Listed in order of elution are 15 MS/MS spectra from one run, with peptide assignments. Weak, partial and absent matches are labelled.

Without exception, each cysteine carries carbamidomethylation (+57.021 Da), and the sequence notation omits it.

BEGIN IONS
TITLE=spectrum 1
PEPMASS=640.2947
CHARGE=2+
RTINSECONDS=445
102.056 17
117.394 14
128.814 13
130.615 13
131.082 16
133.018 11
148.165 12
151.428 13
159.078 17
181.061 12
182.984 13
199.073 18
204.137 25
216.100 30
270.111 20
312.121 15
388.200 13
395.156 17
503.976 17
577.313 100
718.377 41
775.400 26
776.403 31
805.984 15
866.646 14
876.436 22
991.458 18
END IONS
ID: ASEDTGPTSTQGK selected as M+1 (high)
Ions assigned: y2 = 204.137, y7 = 718.377, y8 = 775.400, y8++ = 388.200, y9 = 876.436, y10 = 991.458, b2 = 159.078, b3-H2O = 270.111, a2 = 131.082, imm E = 102.056, y8 13C = 776.403

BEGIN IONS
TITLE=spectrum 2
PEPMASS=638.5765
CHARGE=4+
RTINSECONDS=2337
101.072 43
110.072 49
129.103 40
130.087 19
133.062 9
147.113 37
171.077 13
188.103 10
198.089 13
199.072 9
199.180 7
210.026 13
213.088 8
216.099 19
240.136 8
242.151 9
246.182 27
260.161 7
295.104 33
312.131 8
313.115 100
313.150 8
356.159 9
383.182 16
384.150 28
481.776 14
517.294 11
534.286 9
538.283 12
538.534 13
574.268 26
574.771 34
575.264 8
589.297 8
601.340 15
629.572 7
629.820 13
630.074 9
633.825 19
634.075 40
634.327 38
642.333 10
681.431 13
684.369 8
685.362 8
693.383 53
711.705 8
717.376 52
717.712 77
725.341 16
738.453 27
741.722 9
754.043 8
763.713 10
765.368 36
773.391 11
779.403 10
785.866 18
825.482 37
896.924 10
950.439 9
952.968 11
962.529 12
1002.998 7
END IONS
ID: QSNAPQNRGPDPSPAAHSGPGPAIVK selected as M+1 (fairly high)
Ions assigned: y1 = 147.113, y2 = 246.182, y7 = 681.431, y8 = 738.453, y9 = 825.482, y10++ = 481.776, y11++ = 517.294, y13++ = 601.340, y15++ = 693.383, y20+++ = 642.333, y22+++ = 717.376, b2 = 216.099, y1-H2O = 129.103, y1-NH3 = 130.087, b2-H2O = 198.089, b2-NH3 = 199.072, b3-H2O = 312.131, b3-NH3 = 313.115, b4-NH3 = 384.150, b11-H2O++ = 574.268, b16-H2O++ = 785.866, a1 = 101.072, a2 = 188.103, precursor-H2O++++ = 633.825, precursor-NH3++++ = 634.075, PD internal = 213.088, PAA internal = 240.136, imm H = 110.072, b11-H2O++ 13C = 574.771, precursor-NH3++++ 13C = 634.327, y22+++ 13C = 717.712

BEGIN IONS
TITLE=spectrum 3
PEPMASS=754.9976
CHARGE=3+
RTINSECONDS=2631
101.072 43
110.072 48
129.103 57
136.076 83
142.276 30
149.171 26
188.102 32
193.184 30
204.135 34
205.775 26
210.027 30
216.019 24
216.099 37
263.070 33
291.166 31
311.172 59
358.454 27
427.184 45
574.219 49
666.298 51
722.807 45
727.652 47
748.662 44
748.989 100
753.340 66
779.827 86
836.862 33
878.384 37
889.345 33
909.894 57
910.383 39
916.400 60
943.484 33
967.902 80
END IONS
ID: QSIDM[Oxidation]INNYNHYSGSSSGSGK selected as M+1 (fairly high)
Ions assigned: y2 = 204.135, y3 = 291.166, y8 = 666.298, y9 = 753.340, y10 = 916.400, y14++ = 722.807, y15++ = 779.827, y17++ = 909.894, b2 = 216.099, y1-H2O = 129.103, b3-H2O = 311.172, b4-NH3 = 427.184, b5-NH3 = 574.219, a1 = 101.072, a2 = 188.102, precursor-H2O+++ = 748.662, precursor-NH3+++ = 748.989, DM[Oxidation] internal = 263.070, imm H = 110.072, imm Y = 136.076

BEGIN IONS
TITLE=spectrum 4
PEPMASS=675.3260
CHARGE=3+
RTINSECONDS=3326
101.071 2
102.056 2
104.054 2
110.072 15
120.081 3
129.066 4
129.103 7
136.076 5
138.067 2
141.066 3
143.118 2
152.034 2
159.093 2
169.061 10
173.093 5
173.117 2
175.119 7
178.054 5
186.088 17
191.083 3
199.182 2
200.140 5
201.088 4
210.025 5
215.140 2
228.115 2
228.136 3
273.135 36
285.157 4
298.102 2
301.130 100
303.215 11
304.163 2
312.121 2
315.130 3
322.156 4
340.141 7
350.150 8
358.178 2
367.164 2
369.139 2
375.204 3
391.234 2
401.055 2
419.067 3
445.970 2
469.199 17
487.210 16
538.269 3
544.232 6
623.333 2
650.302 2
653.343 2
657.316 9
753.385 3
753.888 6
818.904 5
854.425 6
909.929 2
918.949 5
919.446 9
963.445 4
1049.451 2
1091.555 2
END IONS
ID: GQEAMAETLKTEEWDKR selected as M+2 (high)
Ions assigned: y1 = 175.119, y2 = 303.215, y7 = 963.445, y8 = 1091.555, y10++ = 653.343, y12++ = 753.385, y13++ = 818.904, y14++ = 854.425, y15++ = 918.949, b2 = 186.088, b3 = 315.130, y5-H2O++ = 358.178, b2-NH3 = 169.061, b3-NH3 = 298.102, b4-NH3 = 369.139, imm Q = 101.071, imm E = 102.056, imm M = 104.054, imm W = 159.093, y12++ 13C = 753.888, y15++ 13C = 919.446

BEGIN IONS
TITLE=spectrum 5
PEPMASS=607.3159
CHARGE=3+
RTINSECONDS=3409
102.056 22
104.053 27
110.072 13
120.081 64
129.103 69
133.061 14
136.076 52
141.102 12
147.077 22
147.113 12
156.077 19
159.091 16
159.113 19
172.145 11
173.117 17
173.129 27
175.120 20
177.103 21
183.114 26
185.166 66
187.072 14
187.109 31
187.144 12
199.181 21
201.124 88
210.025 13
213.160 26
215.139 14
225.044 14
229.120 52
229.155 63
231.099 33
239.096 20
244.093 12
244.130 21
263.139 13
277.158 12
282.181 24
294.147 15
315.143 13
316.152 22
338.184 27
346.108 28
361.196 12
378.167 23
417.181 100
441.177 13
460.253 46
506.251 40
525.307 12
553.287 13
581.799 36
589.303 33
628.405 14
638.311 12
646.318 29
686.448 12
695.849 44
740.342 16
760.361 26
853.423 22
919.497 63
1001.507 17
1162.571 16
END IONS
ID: ISVEVEGGEPGAKVEYR selected as M+1 (high)
Ions assigned: y1 = 175.120, y2 = 338.184, y8 = 919.497, y8++ = 460.253, y10++ = 553.287, y11 = 1162.571, y11++ = 581.799, y12++ = 646.318, y13++ = 695.849, y14++ = 760.361, y16++ = 853.423, b2 = 201.124, b2-H2O = 183.114, b3-H2O = 282.181, a2 = 173.129, EGG internal = 244.093, SVE internal = 316.152, imm E = 102.056, imm Y = 136.076

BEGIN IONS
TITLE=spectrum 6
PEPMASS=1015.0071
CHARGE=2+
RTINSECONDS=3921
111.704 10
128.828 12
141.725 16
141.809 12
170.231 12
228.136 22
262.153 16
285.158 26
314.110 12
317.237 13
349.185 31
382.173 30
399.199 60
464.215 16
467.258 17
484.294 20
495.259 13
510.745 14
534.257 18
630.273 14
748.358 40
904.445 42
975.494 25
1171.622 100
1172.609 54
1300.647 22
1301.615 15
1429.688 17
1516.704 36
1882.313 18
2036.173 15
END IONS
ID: INNGISEEPVAGVGNLDSSR selected as M+1 (high)
Ions assigned: y2 = 262.153, y3 = 349.185, y4 = 464.215, y7 = 748.358, y9 = 904.445, y10 = 975.494, y12 = 1171.622, y13 = 1300.647, y14 = 1429.688, y15 = 1516.704, b2 = 228.136, b4 = 399.199, b4-NH3 = 382.173, b5-NH3 = 495.259, NGI internal = 285.158

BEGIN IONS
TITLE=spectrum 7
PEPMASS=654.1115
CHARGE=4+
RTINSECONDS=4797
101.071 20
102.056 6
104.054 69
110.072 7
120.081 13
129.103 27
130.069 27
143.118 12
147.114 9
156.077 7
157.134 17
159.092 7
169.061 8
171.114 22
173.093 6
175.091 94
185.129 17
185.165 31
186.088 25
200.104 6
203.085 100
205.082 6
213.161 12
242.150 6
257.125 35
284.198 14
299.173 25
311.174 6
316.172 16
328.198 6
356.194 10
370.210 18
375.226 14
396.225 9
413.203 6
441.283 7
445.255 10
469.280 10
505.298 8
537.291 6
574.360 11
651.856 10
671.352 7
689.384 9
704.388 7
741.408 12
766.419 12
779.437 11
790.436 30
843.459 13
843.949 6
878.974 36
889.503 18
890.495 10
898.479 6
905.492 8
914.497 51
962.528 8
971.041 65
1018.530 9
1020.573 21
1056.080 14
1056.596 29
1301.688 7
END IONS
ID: MALGQAVLAAERVPSVEVTDAKVEK selected as M+2 (high)
Ions assigned: y1 = 147.114, y3 = 375.226, y5 = 574.360, y6 = 689.384, y7 = 790.436, y8 = 889.503, y8++ = 445.255, y9 = 1018.530, y12 = 1301.688, y15++ = 843.459, y16++ = 878.974, y17++ = 914.497, y18++ = 971.041, y19++ = 1020.573, y20++ = 1056.080, b2 = 203.085, b3 = 316.172, b7 = 671.352, b14++ = 704.388, b23+++ = 779.437, y1-H2O = 129.103, y2-NH3++ = 130.069, y17-H2O++ = 905.492, y18-NH3++ = 962.528, b8-H2O = 766.419, a2 = 175.091, LG-CO internal = 143.118, AL-CO internal = 157.134, LG internal = 171.114, AL internal = 185.129, VL-CO internal = 185.165, GQ internal = 186.088, QA internal = 200.104, VL internal = 213.161, ALG internal = 242.150, GQA internal = 257.125, AVL internal = 284.198, LGQ internal = 299.173, GQAV internal = 356.194, ALGQ internal = 370.210, PSVE internal = 413.203, imm Q = 101.071, imm E = 102.056, imm M = 104.054

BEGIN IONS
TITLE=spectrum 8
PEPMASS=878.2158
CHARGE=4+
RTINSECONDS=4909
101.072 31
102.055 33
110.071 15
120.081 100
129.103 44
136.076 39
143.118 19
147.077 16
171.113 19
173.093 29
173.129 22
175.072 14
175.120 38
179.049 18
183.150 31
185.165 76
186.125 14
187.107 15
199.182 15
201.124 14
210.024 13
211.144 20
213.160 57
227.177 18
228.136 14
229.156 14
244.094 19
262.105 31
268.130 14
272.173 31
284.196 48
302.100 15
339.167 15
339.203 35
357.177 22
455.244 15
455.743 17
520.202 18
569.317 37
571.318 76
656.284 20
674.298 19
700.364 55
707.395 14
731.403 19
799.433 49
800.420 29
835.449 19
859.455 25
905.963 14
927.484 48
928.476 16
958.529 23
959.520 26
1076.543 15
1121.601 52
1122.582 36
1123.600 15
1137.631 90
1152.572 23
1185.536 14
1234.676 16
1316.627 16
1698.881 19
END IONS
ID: LVAVYTPIREDGVEGVPTSASTEPIQVEPEVAR selected as M+1 (fairly high)
Ions assigned: y1 = 175.120, y5 = 571.318, y6 = 700.364, y7 = 799.433, y8 = 927.484, y10 = 1137.631, y10++ = 569.317, y17++ = 905.963, b2 = 213.160, b3 = 284.196, b13++ = 707.395, b15++ = 800.420, b16 = 1698.881, y8-H2O++ = 455.244, y8-NH3++ = 455.743, a2 = 185.165, VA-CO internal = 143.118, VA internal = 171.113, PI-CO internal = 183.150, PI internal = 211.144, QV internal = 228.136, EDG internal = 302.100, QVE-H2O internal = 339.167, PIQ internal = 339.203, QVE internal = 357.177, imm Q = 101.072, imm E = 102.055, imm Y = 136.076

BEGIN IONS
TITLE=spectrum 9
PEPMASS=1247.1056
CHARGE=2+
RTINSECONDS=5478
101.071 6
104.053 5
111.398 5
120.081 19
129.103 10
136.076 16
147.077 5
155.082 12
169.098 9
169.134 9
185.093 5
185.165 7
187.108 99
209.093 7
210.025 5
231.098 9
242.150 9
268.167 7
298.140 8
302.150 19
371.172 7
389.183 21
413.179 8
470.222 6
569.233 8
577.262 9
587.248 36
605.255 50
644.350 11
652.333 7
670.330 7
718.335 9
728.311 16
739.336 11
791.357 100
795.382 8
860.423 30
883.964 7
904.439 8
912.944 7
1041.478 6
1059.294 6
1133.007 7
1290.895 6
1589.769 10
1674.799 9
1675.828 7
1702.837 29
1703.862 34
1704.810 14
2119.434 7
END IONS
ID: RTPFAASEPAGFDELLPGFSSEPA (low)
Ions assigned: y2 = 187.108, y8 = 791.357, y9 = 904.439, b6 = 644.350, b8 = 860.423, b15 = 1589.769, b15++ = 795.382, b16 = 1702.837, y2-H2O = 169.098, y3-H2O = 298.140, PG internal = 155.082, LPG internal = 268.167, PGF internal = 302.150, PGFS internal = 389.183, PGFSSE internal = 605.255, imm F = 120.081

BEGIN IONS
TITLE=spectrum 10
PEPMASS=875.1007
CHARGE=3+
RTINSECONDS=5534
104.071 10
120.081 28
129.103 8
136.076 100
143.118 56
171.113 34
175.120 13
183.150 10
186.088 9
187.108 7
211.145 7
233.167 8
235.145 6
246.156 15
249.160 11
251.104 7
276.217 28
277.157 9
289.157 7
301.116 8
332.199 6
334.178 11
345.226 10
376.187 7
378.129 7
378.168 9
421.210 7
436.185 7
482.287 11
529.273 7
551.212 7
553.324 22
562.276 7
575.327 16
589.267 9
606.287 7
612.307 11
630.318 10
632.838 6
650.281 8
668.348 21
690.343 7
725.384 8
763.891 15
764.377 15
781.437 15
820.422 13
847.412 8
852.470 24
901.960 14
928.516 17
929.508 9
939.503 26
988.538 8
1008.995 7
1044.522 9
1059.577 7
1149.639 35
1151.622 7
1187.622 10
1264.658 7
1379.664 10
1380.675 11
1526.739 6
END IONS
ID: AVYSNADVYLFDDPLSALDAHVAR selected as M+1 (high)
Ions assigned: y1 = 175.120, y2 = 246.156, y3 = 345.226, y4 = 482.287, y5 = 553.324, y6 = 668.348, y7 = 781.437, y8 = 852.470, y9 = 939.503, y11 = 1149.639, y11++ = 575.327, y12 = 1264.658, y12++ = 632.838, y13 = 1379.664, y13++ = 690.343, y14 = 1526.739, y14++ = 763.891, y15++ = 820.422, y16++ = 901.960, y18++ = 1008.995, y19++ = 1044.522, b2 = 171.113, b3 = 334.178, b4 = 421.210, b6 = 606.287, b6-NH3 = 589.267, a2 = 143.118, PL-CO internal = 183.150, NA internal = 186.088, PL internal = 211.145, YL-CO internal = 249.160, YS internal = 251.104, YL internal = 277.157, NAD internal = 301.116, LFD internal = 376.187, FDD internal = 378.129, DVY internal = 378.168, YSNA internal = 436.185, imm F = 120.081, imm Y = 136.076, y13 13C = 1380.675

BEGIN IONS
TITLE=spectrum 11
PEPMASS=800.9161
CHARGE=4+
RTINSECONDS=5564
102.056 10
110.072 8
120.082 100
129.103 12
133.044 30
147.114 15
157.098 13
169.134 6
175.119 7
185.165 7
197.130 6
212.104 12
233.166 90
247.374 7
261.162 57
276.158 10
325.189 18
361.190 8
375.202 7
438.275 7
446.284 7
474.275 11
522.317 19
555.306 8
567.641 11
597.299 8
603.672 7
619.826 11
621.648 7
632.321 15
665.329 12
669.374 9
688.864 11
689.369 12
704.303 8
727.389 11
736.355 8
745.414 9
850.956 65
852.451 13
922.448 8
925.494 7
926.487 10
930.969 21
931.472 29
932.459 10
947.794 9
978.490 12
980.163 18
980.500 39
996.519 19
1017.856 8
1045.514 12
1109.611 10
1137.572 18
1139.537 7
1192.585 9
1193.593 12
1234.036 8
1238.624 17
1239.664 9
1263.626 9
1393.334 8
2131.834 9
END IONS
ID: FLVDEAHLAIEVCPNLLAGGFVGREDVEK selected as M+3 (high)
Ions assigned: y1 = 147.114, y2 = 276.158, y8 = 931.472, y11 = 1192.585, y12 = 1263.626, y12++ = 632.321, y13++ = 688.864, y14++ = 745.414, y16++ = 850.956, y16+++ = 567.641, y17++ = 930.969, y18++ = 980.500, b2 = 261.162, b8 = 925.494, b9 = 996.519, b10 = 1109.611, b10++ = 555.306, b11 = 1238.624, b11++ = 619.826, b28+++ = 1017.856, y1-H2O = 129.103, y17-NH3++ = 922.448, b9-H2O = 978.490, a2 = 233.166, VG internal = 157.098, PN internal = 212.104, PNL internal = 325.189, GGFV internal = 361.190, PNLL internal = 438.275, imm E = 102.056, imm H = 110.072, imm F = 120.082, imm C(cam) = 133.044, y13++ 13C = 689.369, y11 13C = 1193.593

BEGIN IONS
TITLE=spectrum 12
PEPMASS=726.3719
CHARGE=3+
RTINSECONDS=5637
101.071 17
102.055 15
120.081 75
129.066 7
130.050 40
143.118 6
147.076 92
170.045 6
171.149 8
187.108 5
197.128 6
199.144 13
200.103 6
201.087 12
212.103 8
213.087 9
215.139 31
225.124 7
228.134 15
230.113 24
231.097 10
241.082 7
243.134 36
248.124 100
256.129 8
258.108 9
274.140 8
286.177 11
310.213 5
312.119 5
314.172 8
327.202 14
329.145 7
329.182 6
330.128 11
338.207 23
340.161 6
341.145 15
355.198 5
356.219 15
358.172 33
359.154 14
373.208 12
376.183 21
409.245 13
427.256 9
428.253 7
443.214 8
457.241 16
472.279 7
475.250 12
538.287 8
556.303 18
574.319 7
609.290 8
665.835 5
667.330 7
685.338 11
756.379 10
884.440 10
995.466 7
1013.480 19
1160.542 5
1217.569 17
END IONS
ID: ELLAEEAQEFGLSSVVVQTQ (high)
Ions assigned: y1 = 147.076, y2 = 248.124, y3 = 376.183, y4 = 475.250, y5 = 574.319, b2 = 243.134, b3 = 356.219, b4 = 427.256, b5 = 556.303, b6 = 685.338, b7 = 756.379, b8 = 884.440, b9 = 1013.480, b10 = 1160.542, b11 = 1217.569, y1-H2O = 129.066, y1-NH3 = 130.050, y2-H2O = 230.113, y2-NH3 = 231.097, y3-H2O = 358.172, y3-NH3 = 359.154, y4-H2O = 457.241, b2-H2O = 225.124, b3-H2O = 338.207, b4-H2O = 409.245, b5-H2O = 538.287, b6-H2O = 667.330, b9-H2O = 995.466, a1 = 102.055, a2 = 215.139, VV-CO internal = 171.149, SV internal = 187.108, VV internal = 199.144, AQ internal = 200.103, AE internal = 201.087, VQ internal = 228.134, SSV-H2O internal = 256.129, QE internal = 258.108, SSV internal = 274.140, SVV internal = 286.177, AEE-H2O internal = 312.119, LAE internal = 314.172, VVQ internal = 327.202, EAQ internal = 329.145, VQT internal = 329.182, AEE internal = 330.128, SSVV internal = 373.208, VVQT internal = 428.253, LAEE internal = 443.214, imm Q = 101.071, imm F = 120.081

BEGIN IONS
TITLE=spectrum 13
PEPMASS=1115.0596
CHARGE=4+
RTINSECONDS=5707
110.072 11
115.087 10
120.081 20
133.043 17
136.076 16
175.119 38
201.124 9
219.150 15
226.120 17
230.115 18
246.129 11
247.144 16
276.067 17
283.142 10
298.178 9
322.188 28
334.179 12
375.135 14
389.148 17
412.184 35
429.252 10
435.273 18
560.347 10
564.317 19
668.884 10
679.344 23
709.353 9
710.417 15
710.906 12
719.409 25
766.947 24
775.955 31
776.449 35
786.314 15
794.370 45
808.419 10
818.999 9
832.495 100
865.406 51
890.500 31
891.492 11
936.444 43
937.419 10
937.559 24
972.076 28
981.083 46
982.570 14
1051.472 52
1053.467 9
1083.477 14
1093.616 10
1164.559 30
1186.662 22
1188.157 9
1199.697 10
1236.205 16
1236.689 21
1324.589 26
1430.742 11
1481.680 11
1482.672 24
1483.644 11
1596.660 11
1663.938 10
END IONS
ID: FVSLIKSDPVIHTLLPLSPQGEVCDIN[Deamidated]GTCLDAADDELFR selected as M+1 (medium) / FVSLIKSDPVIHTLLPLSPQGEVCDINGTCLDAADDELFR selected as M+2 (very low)
Deamidation and a 13C precursor both add about 1 Da.
Ions assigned (first sequence): y1 = 175.119, y2 = 322.188, y3 = 435.273, y4 = 564.317, y5 = 679.344, y6 = 794.370, y7 = 865.406, y8 = 936.444, y9 = 1051.472, y10 = 1164.559, y11 = 1324.589, y13 = 1482.672, b2 = 247.144, b3 = 334.179, b5 = 560.347, b8 = 890.500, b11 = 1199.697, b12++ = 668.884, b13++ = 719.409, b14++ = 775.955, b15++ = 832.495, b17++ = 937.559, b18++ = 981.083, b22++ = 1186.662, b23++ = 1236.205, b4-H2O = 429.252, b13-NH3++ = 710.906, b14-H2O++ = 766.947, b18-H2O++ = 972.076, a2 = 219.150, SL internal = 201.124, PQ internal = 226.120, CD internal = 276.067, PQG internal = 283.142, PLS internal = 298.178, VCD internal = 375.135, EVC internal = 389.148, PQGE internal = 412.184, imm H = 110.072, imm F = 120.081, imm C(cam) = 133.043

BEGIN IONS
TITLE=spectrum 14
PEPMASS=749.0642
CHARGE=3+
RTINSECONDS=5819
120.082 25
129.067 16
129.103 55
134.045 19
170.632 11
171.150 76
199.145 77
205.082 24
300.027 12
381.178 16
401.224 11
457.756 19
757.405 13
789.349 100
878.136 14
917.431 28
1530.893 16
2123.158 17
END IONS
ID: VVMATDLLALTSLKPPGEFGAD (fairly high)
Ions assigned: y1 = 134.045, y2 = 205.082, y8 = 789.349, y9 = 917.431, b2 = 199.145, b4 = 401.224, a2 = 171.150, GA internal = 129.067, PPGE internal = 381.178, imm F = 120.082

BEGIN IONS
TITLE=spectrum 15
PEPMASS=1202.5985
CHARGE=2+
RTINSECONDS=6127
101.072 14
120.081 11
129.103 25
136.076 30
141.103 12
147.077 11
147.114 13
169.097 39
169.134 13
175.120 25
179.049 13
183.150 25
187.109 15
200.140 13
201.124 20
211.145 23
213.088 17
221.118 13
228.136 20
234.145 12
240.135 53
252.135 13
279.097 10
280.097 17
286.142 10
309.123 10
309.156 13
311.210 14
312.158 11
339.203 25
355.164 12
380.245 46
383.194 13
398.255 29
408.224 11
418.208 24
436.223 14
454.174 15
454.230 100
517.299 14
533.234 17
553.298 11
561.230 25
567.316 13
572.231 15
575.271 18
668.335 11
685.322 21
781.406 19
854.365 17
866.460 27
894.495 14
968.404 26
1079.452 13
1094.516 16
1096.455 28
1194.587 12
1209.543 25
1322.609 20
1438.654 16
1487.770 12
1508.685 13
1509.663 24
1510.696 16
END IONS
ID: DVPAAVDILADILQNSSFDQDR selected as M+2 (high)
Ions assigned: y1 = 175.120, y3 = 418.208, y4 = 533.234, y7 = 854.365, y8 = 968.404, y9 = 1096.455, y10 = 1209.543, y11 = 1322.609, y13 = 1508.685, b3 = 312.158, b4 = 383.194, b5 = 454.230, b6 = 553.298, b7 = 668.335, b8 = 781.406, b9 = 894.495, y9-NH3 = 1079.452, b5-H2O = 436.223, a2 = 187.109, PAA internal = 240.135, AVD internal = 286.142, VPAA internal = 339.203, PAAVDI internal = 567.316, imm Q = 101.072, imm F = 120.081

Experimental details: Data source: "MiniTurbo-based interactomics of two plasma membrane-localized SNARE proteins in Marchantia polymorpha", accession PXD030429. Source organism: Marchantia polymorpha. The study sets up miniTurbo-based proximity biotin labelling in the liverwort Marchantia polymorpha, using the plasma membrane SNARE proteins MpSYP12A and MpSYP13B as baits. Streptavidin pulldowns are compared with a Myc co-immunoprecipitation approach to identify candidate interactors of each SNARE. Enzymatic digestion was performed using trypsin. MS/MS on Q Exactive, fragmentation by HCD.